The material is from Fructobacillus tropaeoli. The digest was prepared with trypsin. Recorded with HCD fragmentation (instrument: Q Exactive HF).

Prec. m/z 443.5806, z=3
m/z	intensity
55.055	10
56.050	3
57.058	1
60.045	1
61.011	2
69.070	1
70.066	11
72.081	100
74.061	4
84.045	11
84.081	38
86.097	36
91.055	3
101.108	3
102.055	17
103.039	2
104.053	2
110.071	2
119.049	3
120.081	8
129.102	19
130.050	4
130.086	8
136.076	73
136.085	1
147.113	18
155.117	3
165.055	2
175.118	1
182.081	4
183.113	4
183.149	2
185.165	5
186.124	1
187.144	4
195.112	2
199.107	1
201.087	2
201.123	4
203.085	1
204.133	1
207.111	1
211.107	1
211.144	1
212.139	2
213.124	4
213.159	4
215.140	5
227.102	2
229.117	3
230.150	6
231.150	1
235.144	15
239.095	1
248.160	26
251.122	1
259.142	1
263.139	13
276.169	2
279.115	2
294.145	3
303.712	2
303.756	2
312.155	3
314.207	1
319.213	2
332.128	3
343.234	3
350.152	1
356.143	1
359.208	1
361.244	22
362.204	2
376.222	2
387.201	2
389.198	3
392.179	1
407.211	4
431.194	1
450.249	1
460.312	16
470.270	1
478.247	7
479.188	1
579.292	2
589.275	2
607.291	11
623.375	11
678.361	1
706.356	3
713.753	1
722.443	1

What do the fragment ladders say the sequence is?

The neutral mass of the precursor (m/z 443.5806, 3+) is 1327.720 Da.

y-ion series, C-terminus onward, starting at 19.018 (water plus a proton):
y1 147.113: +128.095 = K
y2 248.160: +101.047 = T
y3 361.244: +113.084 = L/I
y4 460.312: +99.068 = V
y5 623.375: +163.063 = Y
y6 722.443: +99.068 = V
The whole peptide (MH+) lies 606.28 above the last y ion, matching an unassigned stretch

Stepping through the b ions from the N-terminus, beginning from a proton (1.007):
b2 276.169: +275.162 = a gap that may be F + K (this step gives no order)
b3 407.211: +131.042 = M
b4 478.247: +71.036 = A
b5 607.291: +129.044 = E
b6 706.356: +99.065 = V

Combined: {275.162}MAEVYVLTK. These steps give only the mass of each gap. Leu and Ile weigh the same, so both are written L.

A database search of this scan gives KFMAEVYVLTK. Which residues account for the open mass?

KF weighs 275.163, for the gap of 275.162.
Whole peptide: calculated 1327.721 Da, measured 1327.720.

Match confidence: high, 99%
Identified fragments: y(1) at 147.113, y(1)²⁺ at 74.061, y(2) at 248.160, y(3) at 361.244, y(4) at 460.312, y(5) at 623.375, y(6) at 722.443, b(2) at 276.169, b(3) at 407.211, b(4) at 478.247, b(5) at 607.291, b(6) at 706.356, y(1)-H2O at 129.102, y(1)-NH3 at 130.086, y(2)-H2O at 230.150, y(3)-H2O at 343.234, b(2)-NH3 at 259.142, b(3)-H2O at 389.198, b(5)-H2O at 589.275, a(1) at 101.108, a(4) at 450.249, a(5) at 579.292, a(6) at 678.361, int(VL-CO) at 185.165, int(LT-CO) at 187.144, int(AE) at 201.087, int(EV-CO) at 201.123, int(MA) at 203.085, int(EV-H2O) at 211.107, int(VL) at 213.159, int(LT) at 215.140, int(EV) at 229.117, int(VY-CO) at 235.144, int(FM-CO) at 251.122, int(VY) at 263.139, int(FM) at 279.115, int(VLT) at 314.207, int(MAE) at 332.128, int(FMA) at 350.152, int(VYV) at 362.204, int(YVL) at 376.222, int(EVY) at 392.179, int(MAEV) at 431.194, imm(V) at 72.081, imm(E-H2O) at 84.045, imm(K-NH3) at 84.081, imm(L/I) at 86.097, imm(E) at 102.055, imm(M) at 104.053, imm(F) at 120.081, imm(Y) at 136.076, y(2)-H2O+i at 231.150